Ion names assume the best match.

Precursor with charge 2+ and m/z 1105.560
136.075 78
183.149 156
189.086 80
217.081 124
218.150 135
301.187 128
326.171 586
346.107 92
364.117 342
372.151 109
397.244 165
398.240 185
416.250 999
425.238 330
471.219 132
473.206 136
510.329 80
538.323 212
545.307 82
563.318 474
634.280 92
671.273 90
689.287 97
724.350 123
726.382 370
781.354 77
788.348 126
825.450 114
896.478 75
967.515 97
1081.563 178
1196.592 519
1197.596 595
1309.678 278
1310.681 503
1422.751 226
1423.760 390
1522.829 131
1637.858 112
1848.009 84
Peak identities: 136.08 (imm Y), 189.09 (a2+), 217.08 (b2+), 218.15 (y2+), 301.19 (y3-H2O+), 326.17 (PLD internal), 346.11 (b3-H2O+), 364.12 (b3+), 372.15 (N[Deamidated]NAA internal), 398.24 (y4-H2O+), 416.25 (y4+), 425.24 (PLDV internal), 473.21 (M[Oxidation]PLD internal), 538.32 (PLDVL internal), 545.31 (y5-H2O+), 563.32 (y5+), 671.27 (b6-H2O+), 689.29 (b6+), 724.35 (b7-CH4SO+), 726.38 (y6+), 788.35 (b7+), 825.45 (y7+), 896.48 (y8+), 967.52 (y9+), 1081.56 (y10+), 1196.59 (y11+), 1197.60 (y11+ isotope), 1309.68 (y12+), 1422.75 (y13+), 1423.76 (y13+ isotope)
Candidates, best first:
1. SEM[Oxidation]PLDVLIN[Deamidated]NAAVYFPTAK, 95%
Chemical formula: C100H156N22O32S | Share of listed intensity explained: 83% | Bond coverage: 14 of 19

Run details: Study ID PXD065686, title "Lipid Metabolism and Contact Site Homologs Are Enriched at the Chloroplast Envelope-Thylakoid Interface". The sample analysed here came from Lathyrus oleraceus. Conditions of this sample: material: chloroplast membrane fraction; extract: sucrose gradient membrane fraction, in-gel tryptic digest. The proteins were cleaved with trypsin. The instrument was Orbitrap Eclipse.